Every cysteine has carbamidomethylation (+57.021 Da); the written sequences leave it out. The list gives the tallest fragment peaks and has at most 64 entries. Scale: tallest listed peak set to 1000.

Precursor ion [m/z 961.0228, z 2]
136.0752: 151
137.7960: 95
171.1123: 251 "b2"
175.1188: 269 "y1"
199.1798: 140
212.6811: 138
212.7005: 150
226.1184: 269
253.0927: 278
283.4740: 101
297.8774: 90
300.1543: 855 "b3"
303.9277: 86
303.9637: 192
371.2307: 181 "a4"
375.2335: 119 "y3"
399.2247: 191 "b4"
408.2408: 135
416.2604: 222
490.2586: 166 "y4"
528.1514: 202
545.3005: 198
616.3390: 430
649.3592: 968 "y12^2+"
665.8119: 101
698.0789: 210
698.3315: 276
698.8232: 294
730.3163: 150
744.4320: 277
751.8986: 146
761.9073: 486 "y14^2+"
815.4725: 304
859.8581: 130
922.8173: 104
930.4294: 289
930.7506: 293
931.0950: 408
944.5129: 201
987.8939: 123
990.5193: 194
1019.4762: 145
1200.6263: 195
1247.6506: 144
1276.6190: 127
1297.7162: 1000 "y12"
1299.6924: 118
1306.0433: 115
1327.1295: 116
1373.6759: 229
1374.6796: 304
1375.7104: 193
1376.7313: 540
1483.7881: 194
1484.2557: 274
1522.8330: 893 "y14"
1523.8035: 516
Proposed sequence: VAEVPQPPGKITVDDVTR
Posterior probability: 0.90
Also possible: none close
Modifications: none
Chemical formula: C84H141N23O28
Calculated monoisotopic mass: 1920.0316 Da
Mass error: -0.3 ppm
Explained intensity: 36%
Bond coverage: 7 of 17
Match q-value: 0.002
Neutral mass: 1920.031 Da
Residues whose order the peaks leave open: V1-A2, P5-Q6, P7-D14, V16-T17

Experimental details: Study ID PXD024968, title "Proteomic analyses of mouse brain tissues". In terms of species, the sample is from Mus musculus. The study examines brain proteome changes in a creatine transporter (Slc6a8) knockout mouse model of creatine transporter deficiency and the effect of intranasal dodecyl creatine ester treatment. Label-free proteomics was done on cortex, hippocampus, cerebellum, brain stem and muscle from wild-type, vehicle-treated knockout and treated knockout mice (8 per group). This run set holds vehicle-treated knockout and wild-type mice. The proteins were cleaved with trypsin. Fragmentation: HCD; instrument: Q Exactive HF.